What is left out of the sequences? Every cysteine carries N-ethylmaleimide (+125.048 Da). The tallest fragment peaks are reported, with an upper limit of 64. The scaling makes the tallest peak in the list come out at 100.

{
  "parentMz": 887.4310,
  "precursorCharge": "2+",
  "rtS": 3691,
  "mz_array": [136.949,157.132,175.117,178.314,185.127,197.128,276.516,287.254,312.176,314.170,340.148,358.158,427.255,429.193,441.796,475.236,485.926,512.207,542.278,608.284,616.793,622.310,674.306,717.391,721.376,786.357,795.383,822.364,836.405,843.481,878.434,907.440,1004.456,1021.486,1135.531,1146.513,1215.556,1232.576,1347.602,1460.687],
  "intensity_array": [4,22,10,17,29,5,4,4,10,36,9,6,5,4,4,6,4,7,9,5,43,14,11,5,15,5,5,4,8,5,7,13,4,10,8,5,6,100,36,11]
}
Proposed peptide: ALEIDPNNADVFYHR - 99%
Chemical formula: C79H116N22O25 | Calculated mass: 1772.8482 Da | Observed mass: 1772.847 Da | Residues the ladder does not order: A1-L2
Explained peaks: 157.132 [a2+], 175.117 [y1+], 185.127 [b2+], 312.176 [y2+], 314.170 [b3+], 340.148 [int. EID-H2O], 358.158 [int. EID], 427.255 [b4+], 475.236 [y3+], 512.207 [int. PNNAD], 542.278 [b5+], 608.284 [y10-NH3++], 616.793 [y10++], 622.310 [y4+], 674.306 [y11++], 721.376 [y5+], 786.357 [y13-H2O++], 795.383 [y13++], 836.405 [y6+], 878.434 [prec-H2O++], 907.440 [y7+], 1004.456 [y8-NH3+], 1021.486 [y8+], 1135.531 [y9+], 1215.556 [y10-NH3+], 1232.576 [y10+], 1347.602 [y11+], 1460.687 [y12+]

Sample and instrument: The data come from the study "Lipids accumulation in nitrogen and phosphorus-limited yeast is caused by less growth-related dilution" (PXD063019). Species listed for the study: Yarrowia lipolytica and Rhodotorula toruloides. Protein digestion was performed with trypsin. Peptide fragmentation: HCD.